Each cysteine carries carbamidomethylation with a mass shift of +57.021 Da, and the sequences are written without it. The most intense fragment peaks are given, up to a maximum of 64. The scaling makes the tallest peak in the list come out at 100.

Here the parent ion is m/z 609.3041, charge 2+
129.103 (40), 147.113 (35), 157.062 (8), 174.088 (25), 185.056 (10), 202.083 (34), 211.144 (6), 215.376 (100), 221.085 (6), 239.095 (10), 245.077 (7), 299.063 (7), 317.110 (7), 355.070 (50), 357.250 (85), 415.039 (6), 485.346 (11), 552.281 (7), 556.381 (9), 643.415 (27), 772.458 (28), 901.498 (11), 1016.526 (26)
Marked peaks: y1-H2O 129.103, y1 147.113, a2 174.088, b2-NH3 185.056, b2 202.083, int PL 211.144, int DE 245.077, b3 317.110, y3 357.250, y4 485.346, y10²⁺ 552.281, y5 556.381, y6 643.415, y7 772.458, y8 901.498, y9 1016.526
Peptide: NSDEESAKPLK [0.99]
Mods: none | Elemental formula: C50H84N14O21 | Monoisotopic mass: 1216.5935 Da | Precursor mass error: +0.1 ppm | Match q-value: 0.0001 | Taxon: Homo sapiens | Measured neutral mass: 1216.594 Da | Order not fixed by the main ion series: P9-L10

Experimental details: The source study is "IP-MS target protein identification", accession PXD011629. Experimental condition: material: SDS-PAGE gel band of immunoprecipitate; treatment: immunoprecipitation with monoclonal antibody; extract: antibody pull-down, in-gel digest. Protease: trypsin. For these spectra the fragmentation method was HCD.